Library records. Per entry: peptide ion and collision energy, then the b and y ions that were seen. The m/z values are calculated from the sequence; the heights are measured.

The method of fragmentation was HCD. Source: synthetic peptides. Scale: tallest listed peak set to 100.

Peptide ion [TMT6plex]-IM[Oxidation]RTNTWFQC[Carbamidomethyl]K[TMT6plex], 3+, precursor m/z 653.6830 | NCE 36
268.657	3	y2²⁺
332.686	6	y3²⁺
343.254	19	b1
376.276	57	y1
406.220	4	y4²⁺
431.244	4	b5²⁺
481.768	4	b6²⁺
490.290	4	b2
536.306	100	y2
549.784	2	y6²⁺
574.808	6	b7²⁺
648.342	20	b8²⁺
657.329	2	y8²⁺
664.365	86	y3
712.371	6	b9²⁺
735.380	11	y9²⁺
792.387	3	b10²⁺
808.897	3	y10²⁺
811.433	86	y4
997.513	29	y5
1098.560	9	y6
1148.608	4	b7
1212.603	14	y7
1295.677	3	b8
1313.651	6	y8
1583.766	12	b10

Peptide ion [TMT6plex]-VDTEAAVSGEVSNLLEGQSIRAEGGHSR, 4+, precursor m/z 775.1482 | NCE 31
175.119	4	y1
329.239	1	b1
435.220	2	y8²⁺
444.266	2	b2
491.762	2	y9²⁺
513.253	4	y5
535.279	4	y10²⁺
545.313	1	b3
627.819	25	y12²⁺
674.356	20	b4
692.340	30	y13²⁺
745.393	40	b5
748.882	63	y14²⁺
805.424	22	y15²⁺
816.430	100	b6
862.445	38	y16²⁺
905.961	99	y17²⁺
915.498	47	b7
955.496	40	y18²⁺
1002.531	11	b8
1020.017	20	y19²⁺
1048.528	59	y20²⁺
1059.552	6	b9
1092.044	91	y21²⁺
1141.578	10	y22²⁺
1188.595	16	b10
1287.663	3	b11

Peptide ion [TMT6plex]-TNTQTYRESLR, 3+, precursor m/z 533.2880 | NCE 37
175.119	100	y1
288.203	6	y2
331.218	18	b1
375.235	40	y3
412.225	10	y6²⁺
445.261	60	b2
504.278	48	y4
526.778	8	y8²⁺
546.308	45	b3
547.793	11	b7²⁺
577.302	11	y9²⁺
612.315	18	b8²⁺
634.323	31	y10²⁺
655.831	61	b9²⁺
674.367	35	b4
712.373	58	b10²⁺
775.415	23	b5
938.478	6	b6

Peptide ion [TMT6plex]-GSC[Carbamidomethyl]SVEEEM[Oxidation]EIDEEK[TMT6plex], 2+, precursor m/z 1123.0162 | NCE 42
287.192	37	b1
374.224	41	b2
376.276	95	y1
505.318	51	y2
534.254	57	b3
621.286	100	b4
634.361	94	y3
720.355	54	b5
749.388	33	y4
849.397	79	b6
862.472	20	y5
978.440	55	b7
991.515	12	y6
1107.483	38	b8

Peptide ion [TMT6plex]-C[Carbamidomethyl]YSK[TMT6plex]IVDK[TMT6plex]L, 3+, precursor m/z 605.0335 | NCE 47
132.102	2	y1
390.201	93	b1
489.360	100	y2
499.281	29	b4²⁺
553.264	31	b2
555.823	19	b5²⁺
604.387	26	y3
605.357	20	b6²⁺
630.918	4	y7²⁺
640.296	28	b3
662.870	25	b7²⁺
703.455	32	y4
712.450	2	y8²⁺
816.539	16	y5
997.554	5	b4

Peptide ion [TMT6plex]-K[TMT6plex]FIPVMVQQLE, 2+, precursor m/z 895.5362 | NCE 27
148.060	2	y1
261.145	3	y2
389.203	5	y3
517.262	5	y4
522.354	6	b5²⁺
587.428	2	b1
587.875	13	b6²⁺
616.330	2	y5
637.409	19	b7²⁺
701.438	42	b8²⁺
734.497	2	b2
747.371	2	y6
765.468	100	b9²⁺
822.010	45	b10²⁺
847.581	20	b3
943.492	7	y8
1043.702	5	b5
1174.742	7	b6
1273.811	12	b7
1401.869	7	b8

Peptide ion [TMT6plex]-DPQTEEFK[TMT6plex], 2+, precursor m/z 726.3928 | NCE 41
345.197	100	b1
376.276	25	y1
442.250	4	b2
523.344	28	y2
554.298	2	y7²⁺
570.308	11	b3
652.387	17	y3
671.356	6	b4
781.429	12	y4
800.399	10	b5
882.477	19	y5
929.441	12	b6
1010.536	4	y6
1076.510	4	b7
1107.588	46	y7

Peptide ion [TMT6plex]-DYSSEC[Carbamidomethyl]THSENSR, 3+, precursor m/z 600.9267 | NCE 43
175.119	36	y1
262.151	9	y2
345.197	33	b1
365.167	20	y6²⁺
376.194	22	y3
415.691	4	y7²⁺
505.237	24	y4
508.260	29	b2
592.269	100	y5
595.292	41	b3
682.325	33	b4
729.327	38	y6
811.367	42	b5
830.375	15	y7
971.398	16	b6
990.406	10	y8

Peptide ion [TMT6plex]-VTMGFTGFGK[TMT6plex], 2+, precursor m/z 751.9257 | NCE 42
329.239	100	b1
376.276	38	y1
430.286	72	b2
433.297	54	y2
561.327	25	b3
580.366	20	y3
618.348	40	b4
637.387	38	y4
738.435	32	y5
765.417	18	b5
866.464	10	b6
885.503	8	y6
923.486	10	b7
942.525	19	y7
1070.554	5	b8
1073.565	9	y8
1127.576	3	b9
1174.613	14	y9

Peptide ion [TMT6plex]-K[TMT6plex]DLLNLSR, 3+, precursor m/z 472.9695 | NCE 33
175.119	38	y1
262.151	3	y2
294.218	7	b1²⁺
351.731	100	b2²⁺
375.235	3	y3
408.273	22	b3²⁺
464.815	24	b4²⁺
489.278	10	y4
521.837	76	b5²⁺
578.379	29	b6²⁺
602.362	10	y5
621.895	31	b7²⁺
715.446	29	y6
830.473	6	y7
1042.666	2	b5